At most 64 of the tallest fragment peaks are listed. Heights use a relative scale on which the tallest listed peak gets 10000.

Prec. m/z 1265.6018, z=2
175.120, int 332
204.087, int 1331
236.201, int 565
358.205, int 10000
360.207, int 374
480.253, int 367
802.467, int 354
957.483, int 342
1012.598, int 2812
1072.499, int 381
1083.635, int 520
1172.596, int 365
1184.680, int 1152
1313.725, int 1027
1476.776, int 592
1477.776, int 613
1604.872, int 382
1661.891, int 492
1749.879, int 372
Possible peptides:
- MMSMLTSSGGAYETAPIVQWLTR: 0.90
Theoretical neutral mass: 2529.2066 Da
Precursor mass error: -6.9 ppm
Termini: one end was not made by the enzyme
Peak labels:
175.120, int 332 = y(1)
204.087, int 1331 = unassigned
236.201, int 565 = unassigned
358.205, int 10000 = unassigned
360.207, int 374 = unassigned
480.253, int 367 = unassigned
802.467, int 354 = y(6)
957.483, int 342 = unassigned
1012.598, int 2812 = y(8)
1072.499, int 381 = unassigned
1083.635, int 520 = y(9)
1172.596, int 365 = unassigned
1184.680, int 1152 = y(10)
1313.725, int 1027 = y(11)
1476.776, int 592 = y(12)
1477.776, int 613 = y(12) M+1
1604.872, int 382 = y(14)
1661.891, int 492 = y(15)
1749.879, int 372 = unassigned

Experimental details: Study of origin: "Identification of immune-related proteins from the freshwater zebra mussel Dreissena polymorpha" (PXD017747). The sample under study is from Dreissena polymorpha. For digestion, trypsin was used. Instrument = Q Exactive HF.